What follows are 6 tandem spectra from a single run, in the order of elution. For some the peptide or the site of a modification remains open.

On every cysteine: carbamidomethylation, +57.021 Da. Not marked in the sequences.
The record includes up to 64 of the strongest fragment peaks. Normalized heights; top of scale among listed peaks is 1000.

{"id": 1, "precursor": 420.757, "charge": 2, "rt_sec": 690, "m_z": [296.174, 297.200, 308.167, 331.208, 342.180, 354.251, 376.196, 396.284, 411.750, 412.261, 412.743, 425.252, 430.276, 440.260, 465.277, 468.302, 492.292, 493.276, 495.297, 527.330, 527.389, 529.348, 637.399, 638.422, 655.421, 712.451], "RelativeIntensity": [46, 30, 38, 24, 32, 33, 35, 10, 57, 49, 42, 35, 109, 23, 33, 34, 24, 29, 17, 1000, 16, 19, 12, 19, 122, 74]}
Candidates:
- QGKPVVGR, 0.99
Organism: Caulobacter vibrioides
Stretches of unproven order: V6-R8
Fragment assignments: y5 (527.330), y6 (655.421), y4 (430.276), y7 (712.451), p-H2O++ (411.750), b3-H2O (296.174), b5-NH3 (493.276), y3 (331.208), b5-H2O (492.292)

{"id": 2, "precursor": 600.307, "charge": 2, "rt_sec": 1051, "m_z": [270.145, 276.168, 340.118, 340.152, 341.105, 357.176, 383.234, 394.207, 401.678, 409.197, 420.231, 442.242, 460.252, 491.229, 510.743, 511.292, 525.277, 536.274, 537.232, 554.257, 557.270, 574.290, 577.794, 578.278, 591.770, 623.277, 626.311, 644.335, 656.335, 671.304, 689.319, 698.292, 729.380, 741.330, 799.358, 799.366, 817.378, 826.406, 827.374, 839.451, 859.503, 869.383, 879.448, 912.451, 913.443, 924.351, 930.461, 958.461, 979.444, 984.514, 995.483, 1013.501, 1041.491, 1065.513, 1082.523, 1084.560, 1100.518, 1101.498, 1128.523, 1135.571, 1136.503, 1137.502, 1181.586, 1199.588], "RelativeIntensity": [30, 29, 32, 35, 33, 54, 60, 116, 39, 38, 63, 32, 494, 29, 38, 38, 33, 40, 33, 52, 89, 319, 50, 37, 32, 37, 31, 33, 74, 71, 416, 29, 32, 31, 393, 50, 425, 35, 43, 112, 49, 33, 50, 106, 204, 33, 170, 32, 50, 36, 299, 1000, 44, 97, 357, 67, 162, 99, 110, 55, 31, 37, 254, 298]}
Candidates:
- VST(-h2o)LQDNPSTR, 0.90
Organism: Caulobacter vibrioides
Stretches of unproven order: P8-S9, T10-R11
Fragment assignments: y9 (1013.501), y4 (460.252), y7 (817.378), y6 (689.319), y10-H2O (1082.523), y5 (574.290), y9-H2O (995.483), y8-NH3 (913.443), y8 (930.461), y10 (1100.518), y8-H2O (912.451), y5-NH3 (557.270), y6-H2O (671.304), b4 (383.234), int(LQD) (357.176), y7-H2O (799.366), b5 (511.292), y7++ (409.197), y4-H2O (442.242), b6 (626.311), b3 (270.145), y2 (276.168)

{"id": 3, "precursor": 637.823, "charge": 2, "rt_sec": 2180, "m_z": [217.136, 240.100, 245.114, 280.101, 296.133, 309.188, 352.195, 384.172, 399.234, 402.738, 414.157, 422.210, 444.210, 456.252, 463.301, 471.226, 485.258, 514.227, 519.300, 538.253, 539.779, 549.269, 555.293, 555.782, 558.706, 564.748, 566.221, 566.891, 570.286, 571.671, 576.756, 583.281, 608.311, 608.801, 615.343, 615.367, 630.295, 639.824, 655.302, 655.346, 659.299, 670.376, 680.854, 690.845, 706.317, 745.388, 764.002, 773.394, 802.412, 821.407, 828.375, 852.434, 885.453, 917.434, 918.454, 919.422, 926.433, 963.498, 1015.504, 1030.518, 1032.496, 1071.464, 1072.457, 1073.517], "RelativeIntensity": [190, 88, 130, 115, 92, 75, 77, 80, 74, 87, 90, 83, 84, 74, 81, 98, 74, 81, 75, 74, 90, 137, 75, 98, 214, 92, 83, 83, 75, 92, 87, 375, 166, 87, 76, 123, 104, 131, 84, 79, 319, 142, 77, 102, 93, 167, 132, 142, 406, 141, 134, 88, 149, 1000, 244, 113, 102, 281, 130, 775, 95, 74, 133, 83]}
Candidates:
- MLLN(deam)GGELDGVR, 0.80
- another sequence or form, 0.20
Fragment assignments: y9 (917.434), y10 (1030.518), y8 (802.412), a2 (217.136), y7 (745.388), b9-H2O (926.433)

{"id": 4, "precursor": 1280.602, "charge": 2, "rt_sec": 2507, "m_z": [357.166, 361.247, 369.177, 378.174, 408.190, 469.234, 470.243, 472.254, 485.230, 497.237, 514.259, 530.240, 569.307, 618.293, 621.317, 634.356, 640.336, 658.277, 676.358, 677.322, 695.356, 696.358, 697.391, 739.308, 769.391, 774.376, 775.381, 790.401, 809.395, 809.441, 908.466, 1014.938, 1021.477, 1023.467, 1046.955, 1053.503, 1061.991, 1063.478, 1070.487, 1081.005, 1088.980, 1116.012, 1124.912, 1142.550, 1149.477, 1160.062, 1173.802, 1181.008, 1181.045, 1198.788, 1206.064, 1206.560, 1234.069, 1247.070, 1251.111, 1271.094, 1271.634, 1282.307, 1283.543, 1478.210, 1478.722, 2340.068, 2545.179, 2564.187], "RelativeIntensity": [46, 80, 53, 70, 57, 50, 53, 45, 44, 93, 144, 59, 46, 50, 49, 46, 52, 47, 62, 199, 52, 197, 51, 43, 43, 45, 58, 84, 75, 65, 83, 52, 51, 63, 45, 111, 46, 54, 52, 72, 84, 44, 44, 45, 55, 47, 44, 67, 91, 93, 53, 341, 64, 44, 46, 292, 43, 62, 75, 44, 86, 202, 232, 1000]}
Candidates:
- QSGQLYLGDN(deam)ETSIDELGYDITK, 0.65
- QSGQLYLGDNETSIDELGYDITK with an M+1 precursor, 0.20
- another sequence or form, 0.15
Organism: Caulobacter vibrioides
Fragment assignments, taking the likeliest candidate: b6 (677.322), y6 (696.358), b5 (514.259), y9 (1053.503), b5-NH3 (497.237), b7 (790.401), y3 (361.247), y7 (809.441), y5-H2O (621.317)

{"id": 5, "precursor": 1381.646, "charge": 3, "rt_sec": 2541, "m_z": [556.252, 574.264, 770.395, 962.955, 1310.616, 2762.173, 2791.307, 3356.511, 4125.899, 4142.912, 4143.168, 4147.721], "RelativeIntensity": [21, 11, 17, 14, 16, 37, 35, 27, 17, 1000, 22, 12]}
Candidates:
- NVCTVTIDYSQAPEQAQELAN(deam)GLHDWATWENSPQLR, 0.40
- NVCTVTIDYSQAPEQAQELANGLHDWATWEN(deam)SPQLR, 0.10
- another sequence or form, 0.50
Fragment assignments, taking the likeliest candidate: p (4142.912), y24 (2791.307), b5-H2O (556.252), b7-H2O (770.395), y16++ (962.955), b5 (574.264)

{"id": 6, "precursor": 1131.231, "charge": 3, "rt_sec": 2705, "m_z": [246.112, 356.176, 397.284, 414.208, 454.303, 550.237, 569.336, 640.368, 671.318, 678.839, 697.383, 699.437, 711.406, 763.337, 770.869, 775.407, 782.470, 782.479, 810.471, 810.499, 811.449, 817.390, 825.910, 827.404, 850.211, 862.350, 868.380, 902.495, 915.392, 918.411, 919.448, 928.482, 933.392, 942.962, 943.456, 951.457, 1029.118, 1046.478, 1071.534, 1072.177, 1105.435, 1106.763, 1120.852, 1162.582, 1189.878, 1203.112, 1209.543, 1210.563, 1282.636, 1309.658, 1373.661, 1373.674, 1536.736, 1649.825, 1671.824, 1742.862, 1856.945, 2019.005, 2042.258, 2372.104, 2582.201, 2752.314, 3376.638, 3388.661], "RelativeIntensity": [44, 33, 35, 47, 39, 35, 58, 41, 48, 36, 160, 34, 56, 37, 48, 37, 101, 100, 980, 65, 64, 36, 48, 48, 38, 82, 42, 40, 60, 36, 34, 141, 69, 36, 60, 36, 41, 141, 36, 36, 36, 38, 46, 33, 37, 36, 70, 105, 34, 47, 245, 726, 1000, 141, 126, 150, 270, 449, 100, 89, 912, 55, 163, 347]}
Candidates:
- VALLQDGIPLN(deam)DSGNYAIYPNQQMDSELIAK, 0.45
- VALLQDGIPLNDSGN(deam)YAIYPNQQMDSELIAK, 0.40
- another sequence or form, 0.15
Organism: Caulobacter vibrioides
Fragment assignments, taking the likeliest candidate: y13 (1536.736), b8 (810.471), y23 (2582.201), y12 (1373.674), b19 (2019.005), b7 (697.383), b17 (1742.862), y14 (1649.825), b16 (1671.824), a8 (782.479), y21 (2372.104), y25 (2752.314), b6 (640.368), b4 (397.284), y10 (1162.582)

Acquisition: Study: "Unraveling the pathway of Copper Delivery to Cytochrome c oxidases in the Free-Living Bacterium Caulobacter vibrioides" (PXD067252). Species: Caulobacter vibrioides NA1000. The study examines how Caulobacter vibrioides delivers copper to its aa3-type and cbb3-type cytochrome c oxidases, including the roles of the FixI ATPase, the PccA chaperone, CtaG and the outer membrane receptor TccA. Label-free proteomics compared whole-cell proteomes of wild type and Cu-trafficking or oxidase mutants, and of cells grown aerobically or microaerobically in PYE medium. Recorded for this sample: strain: NA1000; material: whole cells. The digesting enzyme was trypsin. Instrument for these spectra: timsTOF Pro.